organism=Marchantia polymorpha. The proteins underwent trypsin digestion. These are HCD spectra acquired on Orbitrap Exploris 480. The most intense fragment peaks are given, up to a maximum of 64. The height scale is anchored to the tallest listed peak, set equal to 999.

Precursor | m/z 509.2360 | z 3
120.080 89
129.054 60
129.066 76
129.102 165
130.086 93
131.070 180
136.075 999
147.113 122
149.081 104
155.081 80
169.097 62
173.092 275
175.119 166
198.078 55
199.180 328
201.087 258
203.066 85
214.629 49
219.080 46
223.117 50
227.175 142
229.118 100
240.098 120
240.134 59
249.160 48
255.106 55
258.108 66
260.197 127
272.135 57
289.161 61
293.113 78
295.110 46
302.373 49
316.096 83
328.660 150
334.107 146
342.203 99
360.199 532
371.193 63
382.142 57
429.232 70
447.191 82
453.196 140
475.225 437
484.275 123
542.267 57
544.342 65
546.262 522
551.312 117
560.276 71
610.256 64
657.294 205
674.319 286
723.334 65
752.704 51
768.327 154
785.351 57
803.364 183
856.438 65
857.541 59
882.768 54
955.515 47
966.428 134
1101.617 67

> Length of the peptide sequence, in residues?
Length: 13 residues.

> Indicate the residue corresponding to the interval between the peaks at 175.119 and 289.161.
Delta = 114.042; match: asparagine (N) (residue mass 114.043).

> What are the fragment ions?
| m/z | ion |
|---|---|
| 175.119 | y1 |
| 289.161 | y2 |
| 360.199 | y3 |
| 475.225 | y4 |
| 546.262 | y5 |
| 674.319 | y6 |
| 803.364 | y7 |
| 966.428 | y8 |
| 227.175 | b2 |
| 342.203 | b3 |
| 429.232 | b4 |
| 560.276 | b5 |
| 723.334 | b6 |
| 272.135 | y2-NH3 |
| 657.294 | y6-NH3 |
| 328.660 | y6-H2O²⁺ |
| 785.351 | y7-H2O |
| 542.267 | b5-H2O |
| 199.180 | a2 |
| 203.066 | DS internal |
| 219.080 | SM internal |
| 229.118 | LD internal |
| 240.098 | EQ-H2O internal |
| 258.108 | EQ internal |
| 293.113 | YE internal |
| 295.110 | MY internal |
| 316.096 | DSM-H2O internal |
| 334.107 | DSM internal |
| 382.142 | SMY internal |
| 447.191 | LDSM internal |
| 136.075 | Y immonium |

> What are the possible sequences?
* LLDSMYEQADANR (very strong, 99%)

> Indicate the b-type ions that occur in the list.
b2, b3, b4, b5 and b6.

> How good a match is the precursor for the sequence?
The calculated m/z equals 509.2366; accordingly, the error equals -1.1 ppm.